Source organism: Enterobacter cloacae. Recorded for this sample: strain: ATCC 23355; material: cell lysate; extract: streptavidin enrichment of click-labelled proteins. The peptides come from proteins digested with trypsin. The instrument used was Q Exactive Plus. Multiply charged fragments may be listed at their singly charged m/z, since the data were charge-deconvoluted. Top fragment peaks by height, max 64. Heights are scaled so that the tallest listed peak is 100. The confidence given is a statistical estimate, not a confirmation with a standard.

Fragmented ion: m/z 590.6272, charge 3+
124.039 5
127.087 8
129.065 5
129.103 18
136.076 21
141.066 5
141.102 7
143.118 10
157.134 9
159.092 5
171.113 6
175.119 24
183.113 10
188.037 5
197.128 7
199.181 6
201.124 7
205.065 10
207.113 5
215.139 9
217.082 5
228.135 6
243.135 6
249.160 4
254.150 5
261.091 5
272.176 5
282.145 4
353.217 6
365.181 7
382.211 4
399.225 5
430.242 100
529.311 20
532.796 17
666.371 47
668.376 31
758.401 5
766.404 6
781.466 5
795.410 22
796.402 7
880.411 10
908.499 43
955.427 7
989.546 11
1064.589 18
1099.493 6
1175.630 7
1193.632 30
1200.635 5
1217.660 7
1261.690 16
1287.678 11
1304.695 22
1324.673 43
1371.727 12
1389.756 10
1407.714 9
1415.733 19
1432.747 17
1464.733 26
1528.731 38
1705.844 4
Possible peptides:
1. AGLGM[Oxidation]MEGVLEHVPSAR, 0.65
2. AGLGMM[Oxidation]EGVLEHVPSAR, 0.30
Source protein: Uracil phosphoribosyltransferase (upp, A0A7H8UEF9)
Taxon: Enterobacter cloacae
Precursor neutral mass: 1768.860 Da
Assignments (best match): 175.119 -> y1, 430.242 -> y4, 529.311 -> y5, 666.371 -> y6, 795.410 -> y7, 908.499 -> y8, 1064.589 -> y10, 532.796 -> y10^2, 1193.632 -> y11, 1324.673 -> y12, 1528.731 -> y14, 129.065 -> b2, 207.113 -> y4-NH3^2, 1175.630 -> y11-H2O, 1407.714 -> y13-CH4SO, 1464.733 -> y14-CH4SO, 382.211 -> b5-CH4SO, 143.118 -> internal-GL-CO, 171.113 -> internal-GL, 197.128 -> internal-VP, 205.065 -> internal-GM[Oxidation], 215.139 -> internal-LE-CO, 228.135 -> internal-GLG, 243.135 -> internal-LE, 261.091 -> internal-ME, 399.225 -> internal-EGVL, 796.402 -> y7 isotope